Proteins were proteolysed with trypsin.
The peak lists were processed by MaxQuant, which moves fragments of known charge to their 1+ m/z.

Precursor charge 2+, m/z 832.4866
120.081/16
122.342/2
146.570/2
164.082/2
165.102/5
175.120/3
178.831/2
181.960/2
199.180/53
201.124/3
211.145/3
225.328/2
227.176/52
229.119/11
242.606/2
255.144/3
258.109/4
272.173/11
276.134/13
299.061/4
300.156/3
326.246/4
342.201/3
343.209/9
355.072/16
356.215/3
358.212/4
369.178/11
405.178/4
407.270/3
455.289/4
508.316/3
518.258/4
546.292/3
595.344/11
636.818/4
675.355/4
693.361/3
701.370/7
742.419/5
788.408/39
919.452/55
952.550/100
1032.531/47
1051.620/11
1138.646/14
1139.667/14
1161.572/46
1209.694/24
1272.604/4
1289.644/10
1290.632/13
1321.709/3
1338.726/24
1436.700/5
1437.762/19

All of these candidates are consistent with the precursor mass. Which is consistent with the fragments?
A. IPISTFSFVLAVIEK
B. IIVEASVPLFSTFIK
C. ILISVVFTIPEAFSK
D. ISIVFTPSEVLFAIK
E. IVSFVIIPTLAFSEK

Best fit: B
Ion types: b and y; matched: 1 for A, 12 for B, 1 for C, 1 for D and 0 for E.

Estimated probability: 99%
Ions assigned: 407.270 y3 | 508.316 y4 | 595.344 y5 | 742.419 y6 | 952.550 y8 | 1051.620 y9 | 1138.646 y10 | 1209.694 y11 | 1338.726 y12 | 227.176 b2 | 326.246 b3 | 455.289 b4 | 1321.709 y12-NH3 | 199.180 a2 | 201.124 VE-CO internal | 211.145 PL internal | 229.119 VE internal | 300.156 VEA internal | 342.201 IVE internal | 358.212 PLF internal | 546.292 PLFST internal | 693.361 PLFSTF internal | 120.081 immonium F